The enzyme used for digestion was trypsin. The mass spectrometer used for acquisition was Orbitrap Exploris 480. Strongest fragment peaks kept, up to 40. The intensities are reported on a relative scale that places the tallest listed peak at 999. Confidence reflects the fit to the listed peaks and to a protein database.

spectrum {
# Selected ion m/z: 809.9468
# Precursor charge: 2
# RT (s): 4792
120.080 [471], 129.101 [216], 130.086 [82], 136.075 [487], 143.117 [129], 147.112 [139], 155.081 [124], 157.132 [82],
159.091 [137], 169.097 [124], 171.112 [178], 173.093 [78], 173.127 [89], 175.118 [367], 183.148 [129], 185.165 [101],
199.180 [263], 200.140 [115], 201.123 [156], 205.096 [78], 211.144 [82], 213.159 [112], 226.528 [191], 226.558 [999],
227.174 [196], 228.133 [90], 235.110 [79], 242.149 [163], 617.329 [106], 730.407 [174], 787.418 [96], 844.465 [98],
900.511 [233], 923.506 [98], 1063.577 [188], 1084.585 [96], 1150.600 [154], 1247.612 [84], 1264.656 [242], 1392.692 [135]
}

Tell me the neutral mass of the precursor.
Multiplying (m/z − 1.00728) by 2 gives a neutral mass of 1617.879 Da.

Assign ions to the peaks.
[(136.075, "immonium Y"), (175.118, "y1"), (199.180, "a2"), (227.174, "b2"), (617.329, "y5"), (730.407, "y6"), (900.511, "y8"), (1063.577, "y9"), (1150.600, "y10"), (1247.612, "y11-NH3"), (1264.656, "y11"), (1392.692, "y12")]

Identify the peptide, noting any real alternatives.
ILQNSYGILDEVVR
Est. probability: 0.99